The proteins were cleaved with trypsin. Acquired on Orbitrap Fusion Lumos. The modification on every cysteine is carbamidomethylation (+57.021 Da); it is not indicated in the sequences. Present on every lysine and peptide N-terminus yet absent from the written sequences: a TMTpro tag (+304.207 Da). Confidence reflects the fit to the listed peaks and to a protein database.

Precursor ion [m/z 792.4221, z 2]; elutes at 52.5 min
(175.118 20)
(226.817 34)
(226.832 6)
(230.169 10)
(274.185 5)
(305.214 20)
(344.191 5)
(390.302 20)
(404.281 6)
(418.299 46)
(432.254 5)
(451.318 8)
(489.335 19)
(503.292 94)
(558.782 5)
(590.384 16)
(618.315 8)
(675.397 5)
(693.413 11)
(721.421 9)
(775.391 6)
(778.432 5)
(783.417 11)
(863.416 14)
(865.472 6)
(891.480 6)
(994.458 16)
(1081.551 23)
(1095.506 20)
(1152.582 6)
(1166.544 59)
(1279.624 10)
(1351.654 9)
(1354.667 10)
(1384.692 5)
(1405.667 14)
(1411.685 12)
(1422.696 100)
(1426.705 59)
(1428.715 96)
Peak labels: y1 = 175.118, y2 = 274.185, intact tag = 305.214, y3-NH3 = 344.191, a1 = 390.302, b1 = 418.299, y4 = 432.254, b2 = 489.335, y5 = 503.292, b3 = 590.384, y6 = 618.315, b4 = 721.421, b5 = 778.432, parent-H2O^2 = 783.417, y9 = 863.416, b6 = 865.472, y10 = 994.458, b8 = 1081.551, y11 = 1095.506, b9 = 1152.582, y12 = 1166.544
Candidates:
- IATMGSTDAASVR - very strong, 99%
Chemical formula: C59[13C]7H115N17[15N]2O23S; Monoisotopic mass: 1582.8309 Da; Intensity explained: 51%; Bonds covered: 11 of 12; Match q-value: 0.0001